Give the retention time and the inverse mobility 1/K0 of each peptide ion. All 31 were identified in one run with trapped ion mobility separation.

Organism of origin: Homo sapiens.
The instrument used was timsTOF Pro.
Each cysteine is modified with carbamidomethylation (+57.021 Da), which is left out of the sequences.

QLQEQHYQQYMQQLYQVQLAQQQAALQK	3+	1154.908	73.0	1.104
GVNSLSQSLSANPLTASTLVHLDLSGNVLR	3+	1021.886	96.4	1.124
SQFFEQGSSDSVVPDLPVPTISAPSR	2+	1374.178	89.4	1.355
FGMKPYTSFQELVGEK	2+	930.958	67.9	1.160
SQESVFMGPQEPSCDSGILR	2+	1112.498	63.5	1.211
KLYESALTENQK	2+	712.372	28.3	0.989
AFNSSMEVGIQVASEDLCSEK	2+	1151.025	74.1	1.247
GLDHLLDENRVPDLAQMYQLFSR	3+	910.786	98.1	1.010
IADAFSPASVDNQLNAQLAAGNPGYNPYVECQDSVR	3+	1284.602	83.5	1.132
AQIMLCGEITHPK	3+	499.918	42.8	0.787
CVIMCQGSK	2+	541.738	23.7	0.865
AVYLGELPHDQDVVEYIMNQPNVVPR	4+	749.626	91.3	1.025
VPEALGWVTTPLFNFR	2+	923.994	103.2	1.134
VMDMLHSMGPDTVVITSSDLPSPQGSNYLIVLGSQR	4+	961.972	98.0	1.102
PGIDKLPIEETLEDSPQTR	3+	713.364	63.2	0.912
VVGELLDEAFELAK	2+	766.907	92.8	1.067
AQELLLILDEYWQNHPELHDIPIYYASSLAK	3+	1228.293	106.3	1.213
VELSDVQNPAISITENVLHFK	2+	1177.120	94.1	1.314
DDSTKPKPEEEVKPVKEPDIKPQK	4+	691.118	29.2	0.945
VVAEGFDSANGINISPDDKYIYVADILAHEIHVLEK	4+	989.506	101.9	1.161
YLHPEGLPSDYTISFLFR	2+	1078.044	90.4	1.244
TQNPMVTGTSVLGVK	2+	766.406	56.5	1.042
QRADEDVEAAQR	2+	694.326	16.7	0.956
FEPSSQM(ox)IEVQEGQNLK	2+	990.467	47.0	1.157
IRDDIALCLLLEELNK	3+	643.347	97.3	0.922
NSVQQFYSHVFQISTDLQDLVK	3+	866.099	102.8	0.988
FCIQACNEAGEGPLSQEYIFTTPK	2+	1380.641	79.4	1.354
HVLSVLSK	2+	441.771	29.5	0.837
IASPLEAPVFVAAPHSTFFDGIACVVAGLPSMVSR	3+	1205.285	109.7	1.225
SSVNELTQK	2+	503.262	21.3	0.834
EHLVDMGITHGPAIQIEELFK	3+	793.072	84.5	0.955